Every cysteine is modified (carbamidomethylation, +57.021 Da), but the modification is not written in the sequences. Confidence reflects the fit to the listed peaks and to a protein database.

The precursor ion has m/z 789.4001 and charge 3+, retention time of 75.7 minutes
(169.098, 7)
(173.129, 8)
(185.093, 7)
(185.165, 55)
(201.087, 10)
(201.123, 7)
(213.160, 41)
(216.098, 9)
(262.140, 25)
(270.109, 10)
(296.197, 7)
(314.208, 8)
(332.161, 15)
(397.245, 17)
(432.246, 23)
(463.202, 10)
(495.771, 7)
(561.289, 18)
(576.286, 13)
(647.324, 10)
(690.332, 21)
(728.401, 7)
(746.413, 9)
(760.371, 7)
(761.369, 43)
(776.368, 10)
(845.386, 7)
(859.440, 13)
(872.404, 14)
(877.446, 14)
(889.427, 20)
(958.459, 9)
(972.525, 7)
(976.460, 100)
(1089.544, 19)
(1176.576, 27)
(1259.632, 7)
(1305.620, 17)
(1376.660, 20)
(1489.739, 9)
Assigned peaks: y2 262.14 | y4 432.25 | y5 561.29 | y6 690.33 | y7 761.37 | y8 889.43 | y9 976.46 | y10 1089.54 | y11 1176.58 | y12 1305.62 | y13 1376.66 | y14 1489.74 | b2 213.16 | b3 314.21 | b7 746.41 | b8 877.45 | y8-NH3 872.40 | b3-H2O 296.20 | b4-H2O 397.25 | b7-H2O 728.40 | b8-H2O 859.44 | b9-H2O 972.53 | b12-H2O 1259.63 | a2 185.17 | int(PA) 169.10 | int(VT-CO) 173.13 | int(AE) 201.09 | int(VT) 201.12 | int(SQ) 216.10 | int(PAY) 332.16 | int(PAYM) 463.20 | int(PAYML) 576.29 | int(PAYMLA) 647.32
First choice: IVTTPAYMLAESISQAEEGIDK [0.99]
PTMs: none; Calculated mass: 2365.1723 Da; Intensity explained: 92%; Backbone bonds with an ion: 15 of 21; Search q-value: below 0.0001; From protein: Glyoxalase (elbB, A0A6L9JIK9); Position in protein: 186-207; Species: Photorhabdus laumondii; Observed mass: 2365.178 Da

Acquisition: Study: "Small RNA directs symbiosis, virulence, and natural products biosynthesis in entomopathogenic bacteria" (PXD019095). The sample was sourced from Photorhabdus laumondii. Enzymatic digestion was performed using trypsin. Instrument | Q Exactive.